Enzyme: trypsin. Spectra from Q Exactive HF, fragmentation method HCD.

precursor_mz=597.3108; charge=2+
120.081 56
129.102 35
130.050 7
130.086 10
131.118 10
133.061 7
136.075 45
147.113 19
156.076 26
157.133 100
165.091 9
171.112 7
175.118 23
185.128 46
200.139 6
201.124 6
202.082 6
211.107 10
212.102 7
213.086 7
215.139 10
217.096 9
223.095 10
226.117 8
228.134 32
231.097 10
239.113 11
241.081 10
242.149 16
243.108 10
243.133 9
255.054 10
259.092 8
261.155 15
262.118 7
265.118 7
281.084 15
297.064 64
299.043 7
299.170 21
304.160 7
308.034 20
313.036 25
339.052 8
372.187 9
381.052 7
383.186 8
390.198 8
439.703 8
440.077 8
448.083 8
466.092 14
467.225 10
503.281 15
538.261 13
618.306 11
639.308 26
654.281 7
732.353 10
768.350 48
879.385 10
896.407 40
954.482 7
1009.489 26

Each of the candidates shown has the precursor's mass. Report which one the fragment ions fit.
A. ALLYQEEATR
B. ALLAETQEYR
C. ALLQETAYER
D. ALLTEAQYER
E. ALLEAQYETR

ALLQETAYER, option C.

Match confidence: almost certain
Peak assignments:
mz,ion
175.12,y1
304.16,y2
467.23,y3
538.26,y4
639.31,y5
768.35,y6
896.41,y7
1009.49,y8
185.13,b2
879.39,y7-NH3
439.70,y7-H2O++
157.13,a2
136.08,immonium Y